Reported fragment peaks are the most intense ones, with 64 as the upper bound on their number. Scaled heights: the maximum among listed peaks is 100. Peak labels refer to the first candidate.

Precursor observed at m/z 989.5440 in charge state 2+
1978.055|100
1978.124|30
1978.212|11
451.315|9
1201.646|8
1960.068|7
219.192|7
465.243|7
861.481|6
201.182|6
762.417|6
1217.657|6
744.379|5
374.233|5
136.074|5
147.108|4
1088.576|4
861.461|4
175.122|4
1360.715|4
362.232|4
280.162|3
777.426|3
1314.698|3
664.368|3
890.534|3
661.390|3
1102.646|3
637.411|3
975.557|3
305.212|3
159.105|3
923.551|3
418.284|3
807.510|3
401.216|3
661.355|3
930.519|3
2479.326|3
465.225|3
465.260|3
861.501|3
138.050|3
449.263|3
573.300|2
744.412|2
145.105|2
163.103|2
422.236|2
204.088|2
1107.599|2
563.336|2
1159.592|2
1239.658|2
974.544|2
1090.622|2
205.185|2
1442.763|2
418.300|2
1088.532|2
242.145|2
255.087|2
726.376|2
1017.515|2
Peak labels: 136.07 is immonium Y | 175.12 is y1 | 305.21 is intact tag | 362.23 is b1 | 449.26 is b2 | 563.34 is y4 | 664.37 is b4 | 777.43 is b5 | 890.53 is b6 | 1017.52 is y7 | 1088.53 is y8 | 1201.65 is y9 | 1314.70 is y10 | 1442.76 is y11 | 1978.06 is prec
Best hit: [+304.2054]-GSSQIIAQYYQFIR
How sure: probable
Chemical formula: C84[13C]7H140N23[15N]O25; Bonds covered: 9 of 13; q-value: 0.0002; Order not fixed by the main ion series: Q8-Y10, Q11-I13

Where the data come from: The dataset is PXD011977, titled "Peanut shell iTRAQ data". Origin (species): Arachis hypogaea. Sample details: run type: fraction series; material: shell; extract: high-pH reversed-phase peptide fraction; itraq channels: mixed treatment conditions. Digestion protease: trypsin. MS instrument: TripleTOF 5600.